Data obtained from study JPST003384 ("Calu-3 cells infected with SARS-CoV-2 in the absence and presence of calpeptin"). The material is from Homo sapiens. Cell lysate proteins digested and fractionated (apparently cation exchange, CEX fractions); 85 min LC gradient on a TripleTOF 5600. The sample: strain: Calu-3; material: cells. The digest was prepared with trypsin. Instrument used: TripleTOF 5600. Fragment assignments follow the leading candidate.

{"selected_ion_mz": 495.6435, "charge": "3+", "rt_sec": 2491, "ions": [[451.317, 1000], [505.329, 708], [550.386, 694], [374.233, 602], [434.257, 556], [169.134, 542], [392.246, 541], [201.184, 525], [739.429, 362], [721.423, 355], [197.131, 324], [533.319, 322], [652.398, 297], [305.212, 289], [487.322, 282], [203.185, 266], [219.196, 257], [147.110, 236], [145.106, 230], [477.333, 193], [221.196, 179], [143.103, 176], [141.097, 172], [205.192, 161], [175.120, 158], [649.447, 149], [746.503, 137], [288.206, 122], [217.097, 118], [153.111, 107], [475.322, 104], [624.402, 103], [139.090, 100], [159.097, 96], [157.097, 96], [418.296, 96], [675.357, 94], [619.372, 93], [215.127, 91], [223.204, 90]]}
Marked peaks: {"451.317": "y1 +K[iTRAQ8plex]", "550.386": "y2 +V", "746.503": "y4 +PV", "392.246": "b1 +[iTRAQ8plex]-S", "505.329": "b2 +I", "652.398": "b3 +F", "739.429": "b4 +S", "487.322": "b2-18", "721.423": "b4-18", "477.333": "a2", "624.402": "a3", "305.212": "cleaved tag"}
Proposed sequence: [iTRAQ8plex]-SIFSPVVK[iTRAQ8plex] (90%)
PTMs: an iTRAQ 8-plex tag on the N-terminus and an iTRAQ 8-plex tag on K8
Formula: C56[13C]14H117N15[15N]2O17
Mass error: -9.2 ppm
Bond coverage: 6 of 7
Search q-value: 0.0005
Protein match: Myoferlin (MYOF, Q9NZM1)